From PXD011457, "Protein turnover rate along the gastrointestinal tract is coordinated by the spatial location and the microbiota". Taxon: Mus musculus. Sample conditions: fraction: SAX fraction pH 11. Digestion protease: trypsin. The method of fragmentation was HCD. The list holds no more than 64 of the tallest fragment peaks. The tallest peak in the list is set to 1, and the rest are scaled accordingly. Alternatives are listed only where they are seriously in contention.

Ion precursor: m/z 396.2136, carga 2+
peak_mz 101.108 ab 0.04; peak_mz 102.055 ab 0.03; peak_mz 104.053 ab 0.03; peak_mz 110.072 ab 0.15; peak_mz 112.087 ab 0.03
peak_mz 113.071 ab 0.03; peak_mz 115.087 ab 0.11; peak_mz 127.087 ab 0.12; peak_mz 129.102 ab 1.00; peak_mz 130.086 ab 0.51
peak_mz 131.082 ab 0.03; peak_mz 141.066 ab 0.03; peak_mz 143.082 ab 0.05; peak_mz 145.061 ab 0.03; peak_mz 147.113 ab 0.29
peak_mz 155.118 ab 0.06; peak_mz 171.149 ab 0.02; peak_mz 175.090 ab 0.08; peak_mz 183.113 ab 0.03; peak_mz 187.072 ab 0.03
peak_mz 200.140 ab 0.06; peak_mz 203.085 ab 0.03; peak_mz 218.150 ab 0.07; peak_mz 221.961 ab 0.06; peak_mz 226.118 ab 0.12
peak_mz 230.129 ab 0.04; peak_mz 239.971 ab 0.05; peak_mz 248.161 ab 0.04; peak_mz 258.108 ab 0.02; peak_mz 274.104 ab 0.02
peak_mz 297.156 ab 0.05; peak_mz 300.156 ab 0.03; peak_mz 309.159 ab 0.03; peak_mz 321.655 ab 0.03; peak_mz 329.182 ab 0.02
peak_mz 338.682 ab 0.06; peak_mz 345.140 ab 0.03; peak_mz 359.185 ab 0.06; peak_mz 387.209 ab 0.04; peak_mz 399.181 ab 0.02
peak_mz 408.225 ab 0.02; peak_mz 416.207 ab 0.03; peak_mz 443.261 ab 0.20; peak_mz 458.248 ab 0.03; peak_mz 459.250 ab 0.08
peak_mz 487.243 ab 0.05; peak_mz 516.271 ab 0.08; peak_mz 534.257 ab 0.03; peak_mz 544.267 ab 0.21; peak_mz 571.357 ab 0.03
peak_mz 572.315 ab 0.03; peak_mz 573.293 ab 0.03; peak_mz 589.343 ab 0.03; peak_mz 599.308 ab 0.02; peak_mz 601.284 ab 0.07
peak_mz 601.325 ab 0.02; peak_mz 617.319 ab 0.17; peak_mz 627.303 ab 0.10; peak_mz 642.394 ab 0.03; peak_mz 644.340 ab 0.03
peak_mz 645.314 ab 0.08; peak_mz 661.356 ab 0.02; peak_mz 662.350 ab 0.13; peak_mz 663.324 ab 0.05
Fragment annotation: 147.113 [y1 +K], 248.161 [y2 +T], 589.343 [y6], 203.085 [b2 +AM], 359.185 [b3 +R], 416.207 [b4 +G], 487.243 [b5 +A], 544.267 [b6 +G], 645.314 [b7 +T], 129.102 [y1-H2O], 130.086 [y1-NH3], 572.315 [y6-NH3], 399.181 [b4-NH3], 627.303 [b7-H2O], 175.090 [a2], 459.250 [a5], 516.271 [a6], 617.319 [a7], 387.209 [p-H2O²⁺], 101.108 [imm K], 104.053 [imm M], 112.087 [imm R-NH3]
Match: AMRGAGTK, 99%
Elemental formula: C31H58N12O10S
Intensity explained: 59%
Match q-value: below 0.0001
Protein's organism: Mus musculus
Measured neutral mass: 790.413 Da
Order not fixed by the main ion series: A1-M2